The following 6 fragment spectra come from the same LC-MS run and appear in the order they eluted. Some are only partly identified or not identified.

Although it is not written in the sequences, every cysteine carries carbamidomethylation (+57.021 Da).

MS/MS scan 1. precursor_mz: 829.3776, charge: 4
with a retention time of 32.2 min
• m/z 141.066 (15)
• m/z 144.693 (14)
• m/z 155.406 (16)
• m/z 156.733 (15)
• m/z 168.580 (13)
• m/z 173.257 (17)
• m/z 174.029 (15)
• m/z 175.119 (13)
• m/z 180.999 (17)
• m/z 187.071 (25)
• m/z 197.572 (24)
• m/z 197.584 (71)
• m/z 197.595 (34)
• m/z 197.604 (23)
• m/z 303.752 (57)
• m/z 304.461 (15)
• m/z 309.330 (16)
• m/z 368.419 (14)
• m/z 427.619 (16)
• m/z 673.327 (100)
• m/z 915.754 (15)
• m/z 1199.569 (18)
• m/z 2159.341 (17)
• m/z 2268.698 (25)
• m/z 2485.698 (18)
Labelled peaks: no assignments
Shortlist: unknown
Precursor neutral mass: 3313.481 Da

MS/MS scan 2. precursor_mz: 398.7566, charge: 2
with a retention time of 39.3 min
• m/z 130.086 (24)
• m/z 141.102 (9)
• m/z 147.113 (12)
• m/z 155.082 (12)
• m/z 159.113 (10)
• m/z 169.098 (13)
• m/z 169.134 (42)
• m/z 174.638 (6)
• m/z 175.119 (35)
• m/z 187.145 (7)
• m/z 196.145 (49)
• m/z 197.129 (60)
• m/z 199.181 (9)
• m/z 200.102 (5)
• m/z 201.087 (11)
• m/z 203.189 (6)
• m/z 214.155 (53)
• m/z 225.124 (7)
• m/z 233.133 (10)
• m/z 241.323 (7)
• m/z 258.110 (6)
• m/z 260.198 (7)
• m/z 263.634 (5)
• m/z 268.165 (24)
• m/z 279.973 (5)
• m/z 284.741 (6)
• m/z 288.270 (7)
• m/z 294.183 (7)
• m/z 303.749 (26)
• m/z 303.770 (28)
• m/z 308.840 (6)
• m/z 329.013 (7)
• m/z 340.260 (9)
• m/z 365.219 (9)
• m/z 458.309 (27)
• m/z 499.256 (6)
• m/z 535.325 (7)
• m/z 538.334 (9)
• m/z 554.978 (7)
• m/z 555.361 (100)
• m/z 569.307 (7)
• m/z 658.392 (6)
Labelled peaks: no assignments
Shortlist: unknown
Precursor neutral mass: 795.499 Da

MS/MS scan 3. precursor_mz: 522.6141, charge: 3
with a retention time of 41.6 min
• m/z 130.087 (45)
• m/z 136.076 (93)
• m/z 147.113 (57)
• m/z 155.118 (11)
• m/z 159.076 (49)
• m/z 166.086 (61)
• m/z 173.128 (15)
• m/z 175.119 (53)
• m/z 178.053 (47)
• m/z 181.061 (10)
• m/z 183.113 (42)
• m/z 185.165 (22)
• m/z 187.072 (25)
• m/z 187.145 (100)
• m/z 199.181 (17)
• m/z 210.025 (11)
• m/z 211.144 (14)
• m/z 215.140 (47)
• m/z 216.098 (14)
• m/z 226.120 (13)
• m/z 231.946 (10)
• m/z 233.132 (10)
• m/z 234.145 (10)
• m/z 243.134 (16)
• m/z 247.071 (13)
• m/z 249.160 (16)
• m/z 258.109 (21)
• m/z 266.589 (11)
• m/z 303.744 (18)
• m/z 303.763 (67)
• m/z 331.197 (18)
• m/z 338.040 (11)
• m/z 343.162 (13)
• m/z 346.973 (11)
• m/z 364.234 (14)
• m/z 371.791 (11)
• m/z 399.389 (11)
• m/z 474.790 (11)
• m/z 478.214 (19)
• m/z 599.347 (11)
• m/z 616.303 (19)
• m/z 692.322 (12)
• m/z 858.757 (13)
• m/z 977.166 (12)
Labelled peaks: no assignments
Shortlist: unassigned
Precursor neutral mass: 1564.820 Da

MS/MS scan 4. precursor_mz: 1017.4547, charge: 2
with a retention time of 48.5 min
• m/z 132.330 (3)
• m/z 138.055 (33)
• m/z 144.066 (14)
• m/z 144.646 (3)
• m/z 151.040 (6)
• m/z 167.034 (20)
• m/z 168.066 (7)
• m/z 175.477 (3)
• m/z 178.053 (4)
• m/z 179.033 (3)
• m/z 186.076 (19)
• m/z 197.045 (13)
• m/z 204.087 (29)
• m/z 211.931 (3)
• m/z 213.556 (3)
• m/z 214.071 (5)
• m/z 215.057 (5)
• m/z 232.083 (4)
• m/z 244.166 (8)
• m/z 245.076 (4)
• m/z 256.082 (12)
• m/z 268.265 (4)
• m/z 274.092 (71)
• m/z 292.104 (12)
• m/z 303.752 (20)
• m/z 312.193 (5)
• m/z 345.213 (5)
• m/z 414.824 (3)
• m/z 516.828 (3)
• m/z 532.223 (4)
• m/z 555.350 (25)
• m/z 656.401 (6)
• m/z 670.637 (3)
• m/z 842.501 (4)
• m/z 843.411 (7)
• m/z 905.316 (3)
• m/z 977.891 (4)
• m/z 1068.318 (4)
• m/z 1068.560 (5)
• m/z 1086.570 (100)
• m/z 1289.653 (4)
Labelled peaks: no assignments
Shortlist: unidentified
Precursor neutral mass: 2032.895 Da

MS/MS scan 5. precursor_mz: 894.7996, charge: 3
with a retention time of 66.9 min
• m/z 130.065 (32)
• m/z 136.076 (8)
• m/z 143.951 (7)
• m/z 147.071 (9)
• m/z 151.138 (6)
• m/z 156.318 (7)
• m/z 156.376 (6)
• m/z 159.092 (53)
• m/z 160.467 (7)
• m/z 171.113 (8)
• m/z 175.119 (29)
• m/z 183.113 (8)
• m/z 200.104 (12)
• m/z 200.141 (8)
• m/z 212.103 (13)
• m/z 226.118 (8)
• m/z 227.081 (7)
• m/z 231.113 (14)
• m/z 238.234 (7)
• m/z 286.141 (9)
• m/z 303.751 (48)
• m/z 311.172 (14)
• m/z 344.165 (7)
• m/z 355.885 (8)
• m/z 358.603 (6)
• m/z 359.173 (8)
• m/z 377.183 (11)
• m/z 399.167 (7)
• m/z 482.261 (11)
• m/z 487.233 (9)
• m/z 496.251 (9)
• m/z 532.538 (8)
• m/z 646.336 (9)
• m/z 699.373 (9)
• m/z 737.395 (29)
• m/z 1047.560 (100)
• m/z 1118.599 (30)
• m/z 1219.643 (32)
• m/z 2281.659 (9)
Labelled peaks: no assignments
Shortlist: no peptide assigned
Precursor neutral mass: 2681.377 Da
Seems to contain ions of: FTQVTPTSLTAQWTAPNVQLTGYR/3 at m/z 894.13, with y1 = 175.119 | b3 = 377.183 | y4 = 496.251 | y6 = 737.395 | y9 = 1047.560 | y10 = 1118.599 | y11 = 1219.643

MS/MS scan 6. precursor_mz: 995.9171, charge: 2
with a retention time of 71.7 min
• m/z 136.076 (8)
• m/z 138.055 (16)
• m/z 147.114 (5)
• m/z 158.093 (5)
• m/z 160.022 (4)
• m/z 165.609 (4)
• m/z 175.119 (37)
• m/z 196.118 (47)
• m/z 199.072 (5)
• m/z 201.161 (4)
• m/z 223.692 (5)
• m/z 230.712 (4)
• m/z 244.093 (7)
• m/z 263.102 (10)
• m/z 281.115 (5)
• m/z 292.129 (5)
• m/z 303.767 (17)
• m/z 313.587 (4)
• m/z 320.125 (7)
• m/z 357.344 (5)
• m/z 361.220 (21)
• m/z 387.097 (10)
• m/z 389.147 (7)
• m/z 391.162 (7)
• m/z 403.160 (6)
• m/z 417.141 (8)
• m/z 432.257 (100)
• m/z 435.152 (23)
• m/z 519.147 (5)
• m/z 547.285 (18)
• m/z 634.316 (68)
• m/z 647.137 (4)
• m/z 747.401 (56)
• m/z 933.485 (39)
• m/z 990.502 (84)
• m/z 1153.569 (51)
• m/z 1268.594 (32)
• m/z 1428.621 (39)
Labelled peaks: no assignments
Shortlist: unassigned
Precursor neutral mass: 1989.820 Da

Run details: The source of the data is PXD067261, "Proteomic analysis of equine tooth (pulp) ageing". Taxonomy: Equus caballus. Experimental condition: material: dental pulp of cheek tooth; extract: guanidine hydrochloride extract. Proteins were proteolysed with trypsin. Acquired on Q Exactive HF.